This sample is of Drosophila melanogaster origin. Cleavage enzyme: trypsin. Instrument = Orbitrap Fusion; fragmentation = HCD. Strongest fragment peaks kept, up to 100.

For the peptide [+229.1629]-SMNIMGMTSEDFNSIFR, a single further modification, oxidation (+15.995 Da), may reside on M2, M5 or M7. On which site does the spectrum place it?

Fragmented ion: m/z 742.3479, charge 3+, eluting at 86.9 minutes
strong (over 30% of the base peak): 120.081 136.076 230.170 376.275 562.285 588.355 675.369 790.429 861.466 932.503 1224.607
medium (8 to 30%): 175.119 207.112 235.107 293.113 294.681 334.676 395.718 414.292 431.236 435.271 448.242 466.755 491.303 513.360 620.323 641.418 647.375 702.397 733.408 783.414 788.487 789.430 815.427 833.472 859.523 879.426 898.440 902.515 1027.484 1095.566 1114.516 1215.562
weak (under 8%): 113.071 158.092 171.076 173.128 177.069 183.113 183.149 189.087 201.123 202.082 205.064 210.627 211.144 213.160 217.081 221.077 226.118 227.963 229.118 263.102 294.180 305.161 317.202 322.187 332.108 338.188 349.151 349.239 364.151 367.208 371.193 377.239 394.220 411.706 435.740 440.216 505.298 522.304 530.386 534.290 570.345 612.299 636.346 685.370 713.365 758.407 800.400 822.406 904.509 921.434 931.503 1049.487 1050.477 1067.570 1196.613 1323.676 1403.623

b5 at 822.406, b6 at 879.426 and y12 at 1403.623 will fit M5 but will not fit M7. Ion(s) b2 at 448.242, b3 at 562.285 and b4 at 675.369: match for M5, no match for M2. The site turns out to be M5: [+229.1629]-SMNIM[+15.9949]GMTSEDFNSIFR.

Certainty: very strong
Peak assignments: 562.285 b3 | 120.081 Imm-F | 675.369 b4 | 230.170 cleaved tag | 783.414 y6 | 1215.562 y10 | 175.119 y1 | 647.375 a4 | 879.426 b6 | 898.440 y7 | 1114.516 y9 | 815.427 b6-CH4SO | 448.242 b2 | 1027.484 y8 | 435.271 y3 | 534.290 a3 | 1403.623 y12 | 758.407 b5-CH4SO | 305.161 y2-NH3 | 322.187 y2 | 822.406 b5 | 636.346 y5 | 522.304 y4 | 317.202 b1 | 158.092 y1-NH3 | 349.151 int FNS | 332.108 int SED